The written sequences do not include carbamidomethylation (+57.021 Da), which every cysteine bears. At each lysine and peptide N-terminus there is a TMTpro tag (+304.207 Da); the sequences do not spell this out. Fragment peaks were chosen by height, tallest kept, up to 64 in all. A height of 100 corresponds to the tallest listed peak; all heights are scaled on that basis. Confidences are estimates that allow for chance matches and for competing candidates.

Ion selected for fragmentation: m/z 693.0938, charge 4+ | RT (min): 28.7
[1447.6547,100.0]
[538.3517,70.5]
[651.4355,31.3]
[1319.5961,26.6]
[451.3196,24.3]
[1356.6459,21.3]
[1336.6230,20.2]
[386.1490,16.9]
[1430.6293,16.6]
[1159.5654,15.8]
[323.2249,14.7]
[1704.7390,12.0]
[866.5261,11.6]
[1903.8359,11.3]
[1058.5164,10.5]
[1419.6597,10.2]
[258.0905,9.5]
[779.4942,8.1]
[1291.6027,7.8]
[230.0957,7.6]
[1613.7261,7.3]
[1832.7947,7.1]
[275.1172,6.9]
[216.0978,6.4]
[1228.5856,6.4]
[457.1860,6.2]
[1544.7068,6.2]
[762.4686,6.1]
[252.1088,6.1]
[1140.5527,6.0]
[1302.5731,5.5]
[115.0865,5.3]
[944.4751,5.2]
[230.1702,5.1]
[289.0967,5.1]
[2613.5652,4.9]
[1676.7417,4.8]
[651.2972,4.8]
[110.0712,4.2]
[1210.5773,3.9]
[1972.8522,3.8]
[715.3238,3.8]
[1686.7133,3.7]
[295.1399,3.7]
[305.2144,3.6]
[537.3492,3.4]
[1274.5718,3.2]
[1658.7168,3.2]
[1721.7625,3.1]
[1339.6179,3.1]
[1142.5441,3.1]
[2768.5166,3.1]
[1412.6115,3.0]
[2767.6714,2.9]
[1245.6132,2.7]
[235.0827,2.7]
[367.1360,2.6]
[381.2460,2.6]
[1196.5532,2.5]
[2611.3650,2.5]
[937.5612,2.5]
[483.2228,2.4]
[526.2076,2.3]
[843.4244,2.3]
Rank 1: NHDTATNTCQPCQASQLSK
Chance of being right: 99%
Modifications: only the fixed ones
Elemental formula: C100[13C]14H187N31[15N]4O40S2
Theoretical neutral mass: 2768.3467 Da
Share of listed intensity explained: 76%
Backbone bonds with an ion: 14 of 18
Precursor neutral mass: 2768.346 Da
Order taken from the database: N1-A5
Ions assigned:
y1 +K	451.3196
y2 +S	538.3517
y3 +L	651.4355
y4 +Q	779.4942
y5 +S	866.5261
y6 +A	937.5612
b5	843.4244
b6 +T	944.4751
b7 +N	1058.5164
b8 +T	1159.5654
b9 +C	1319.5961
b10 +Q	1447.6547
b11 +P	1544.7068
b12 +C	1704.7390
b13 +Q	1832.7947
b14 +A	1903.8359
y4-NH3	762.4686
y4-H2O(2+)	381.2460
b8-NH3	1142.5441
b9-NH3	1302.5731
b9-H2O(2+)	651.2972
b10-NH3	1430.6293
b10-H2O(2+)	715.3238
b12-H2O	1686.7133
b15-H2O	1972.8522
a9	1291.6027
a10	1419.6597
a12	1676.7417
int(TN)	216.0978
int(PC-CO)	230.0957
int(PC)	258.0905
int(CQ)	289.0967
int(CQP)	386.1490
int(PCQA)	457.1860
imm H	110.0712
whole tag	305.2144

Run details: Organism of origin: Rattus norvegicus. Recorded for this sample: material: hippocampus; time: young adult (8 weeks old at start); tmt mix: ethanol gavage and water gavage rats; fraction: 21. The digestion used trypsin. Recorded on Q Exactive HF.